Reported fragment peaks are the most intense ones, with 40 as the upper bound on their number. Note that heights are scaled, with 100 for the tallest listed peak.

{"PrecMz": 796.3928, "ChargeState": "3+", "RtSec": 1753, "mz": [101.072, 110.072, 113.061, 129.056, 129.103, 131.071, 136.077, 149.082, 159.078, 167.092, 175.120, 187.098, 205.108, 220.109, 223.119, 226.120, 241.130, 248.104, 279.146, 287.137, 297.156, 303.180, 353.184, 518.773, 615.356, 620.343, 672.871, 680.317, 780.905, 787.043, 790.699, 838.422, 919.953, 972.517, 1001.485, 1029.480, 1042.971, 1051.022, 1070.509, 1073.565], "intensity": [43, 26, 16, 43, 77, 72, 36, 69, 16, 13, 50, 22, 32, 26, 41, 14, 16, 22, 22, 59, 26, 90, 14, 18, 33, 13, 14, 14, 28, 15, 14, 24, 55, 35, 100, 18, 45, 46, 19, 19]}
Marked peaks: imm. Q (101.072), imm. Y (136.077), b2 (159.078), y1 (175.120), b3 (287.137), y11++ (615.356), y12++ (672.871), y14++ (780.905), y15++ (838.422), y16++ (919.953), y17++ (1001.485), b19++ (1042.971), y18++ (1051.022)
Best candidate: TGQVYYN(+0.98)TDDEREGGSVLVKR
ID confidence: 0.99
PTMs: deamidation on N7; Theoretical neutral mass: 2386.1401 Da; Mass error: +6.9 ppm; Intensity explained: 41%; Cleavages seen: 10 of 20; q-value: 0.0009; Source protein: Grainyhead-like protein 2 homolog (GRHL2, Q6ISB3); Location: 493-513; Neutral mass: 2386.157 Da

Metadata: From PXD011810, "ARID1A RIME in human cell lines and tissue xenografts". Derived from Homo sapiens. Sample conditions: treatment: BRG1 immunoprecipitation; extract: chromatin-bound proteins (RIME); method: Q Exactive HF, data-dependent MS2, label-free. The peptides result from digestion with trypsin. Tandem mass spectra were obtained by HCD.